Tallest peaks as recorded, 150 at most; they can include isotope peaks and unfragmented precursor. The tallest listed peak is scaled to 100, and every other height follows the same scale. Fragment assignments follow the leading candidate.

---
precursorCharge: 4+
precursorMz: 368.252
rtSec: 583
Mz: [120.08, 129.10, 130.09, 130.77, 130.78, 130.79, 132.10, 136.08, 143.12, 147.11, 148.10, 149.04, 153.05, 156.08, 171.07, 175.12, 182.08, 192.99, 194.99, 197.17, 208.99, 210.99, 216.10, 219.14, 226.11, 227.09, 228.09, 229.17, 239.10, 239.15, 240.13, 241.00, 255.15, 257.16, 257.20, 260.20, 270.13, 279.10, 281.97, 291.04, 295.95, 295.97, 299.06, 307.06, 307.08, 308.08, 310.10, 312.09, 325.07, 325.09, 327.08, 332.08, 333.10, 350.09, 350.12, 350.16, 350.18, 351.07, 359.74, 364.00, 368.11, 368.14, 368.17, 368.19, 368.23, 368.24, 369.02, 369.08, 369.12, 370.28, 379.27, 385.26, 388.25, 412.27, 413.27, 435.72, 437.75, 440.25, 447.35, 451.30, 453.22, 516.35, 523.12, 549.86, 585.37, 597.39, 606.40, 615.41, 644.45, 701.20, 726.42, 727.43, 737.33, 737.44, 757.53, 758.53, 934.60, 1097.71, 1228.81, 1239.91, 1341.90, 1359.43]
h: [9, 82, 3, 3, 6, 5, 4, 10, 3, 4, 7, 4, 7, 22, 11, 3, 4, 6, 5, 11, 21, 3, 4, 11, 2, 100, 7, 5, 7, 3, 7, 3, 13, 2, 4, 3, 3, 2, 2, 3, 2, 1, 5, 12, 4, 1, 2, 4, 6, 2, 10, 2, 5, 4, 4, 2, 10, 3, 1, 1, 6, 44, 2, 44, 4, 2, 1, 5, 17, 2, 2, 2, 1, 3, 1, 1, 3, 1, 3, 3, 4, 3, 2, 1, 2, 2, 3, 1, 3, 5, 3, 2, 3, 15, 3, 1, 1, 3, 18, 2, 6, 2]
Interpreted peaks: 132.10: y1 +L, 260.20: y2 +K, 388.25: y3 +Q, 516.35: y4 +K, 644.45: y5 +K, 757.53: y6 +L, 379.27: y6²⁺, 1228.81: y10, 1341.90: y11 +I, 585.37: b5, 606.40: y10-NH3²⁺, 440.25: b4-NH3, 597.39: b10-NH3²⁺, 364.00: p-NH3⁴⁺, 758.53: y6+i
First choice: KISQKKLKKQKL, 90%
Formula: C67H128N20O16 | Matched intensity: 7% | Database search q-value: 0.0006 | Protein match: Large ribosomal subunit protein uL22 (RPL17, P18621) | Residues: 169-180 | Precursor neutral mass: 1468.979 Da | Order not fixed by the main ion series: S3-K5

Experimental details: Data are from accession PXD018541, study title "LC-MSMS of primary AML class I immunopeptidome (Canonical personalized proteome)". This sample is of Homo sapiens origin. The sample: material: leukemic blasts; clinical group: acute myeloid leukemia; extract: MHC class I peptides. Digestion: none; peptides measured without protease treatment. Instrument: Q Exactive HF.